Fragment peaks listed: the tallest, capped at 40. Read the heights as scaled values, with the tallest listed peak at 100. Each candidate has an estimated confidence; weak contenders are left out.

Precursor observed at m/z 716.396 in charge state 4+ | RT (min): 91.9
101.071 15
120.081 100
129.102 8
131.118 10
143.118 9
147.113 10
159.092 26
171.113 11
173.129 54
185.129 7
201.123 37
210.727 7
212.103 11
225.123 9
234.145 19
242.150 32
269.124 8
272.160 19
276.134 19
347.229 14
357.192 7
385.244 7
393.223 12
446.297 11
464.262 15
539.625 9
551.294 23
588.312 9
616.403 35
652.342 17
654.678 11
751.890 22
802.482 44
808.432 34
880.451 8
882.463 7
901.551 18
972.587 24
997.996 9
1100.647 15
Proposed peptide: IQQTANLHQVTGPNLFQAVWGIVLSK
Probability correct: 90%
Mods: none
Elemental formula: C131H208N36O36
Backbone bonds with an ion: 12 of 25
Taxon: Bacillus subtilis
Precursor neutral mass: 2861.555 Da
Assigned peaks: y1 (147.113) | y2 (234.145) | y3 (347.229) | y4 (446.297) | y6 (616.403) | y7 (802.482) | y8 (901.551) | y9 (972.587) | y10 (1100.647) | b2 (242.150) | b14²⁺ (751.890) | b15²⁺ (808.432) | y1-H2O (129.102) | b2-NH3 (225.123) | AV-CO internal (143.118) | AV internal (171.113) | VT-CO internal (173.129) | VT internal (201.123) | PN internal (212.103) | GPN internal (269.124) | FQ internal (276.134) | AVW internal (357.192) | imm. Q (101.071) | imm. F (120.081) | imm. W (159.092)

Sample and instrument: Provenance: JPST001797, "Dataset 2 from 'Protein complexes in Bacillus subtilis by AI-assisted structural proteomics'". The sample was prepared from Bacillus subtilis subsp. subtilis str. 168. The sample: strain: 168; material: cell debris (insoluble fraction); treatment: in-cell crosslinking with DSSO; fraction: SCX 3, SEC 6. Protein cleavage by trypsin. MS instrument: Q Exactive HF.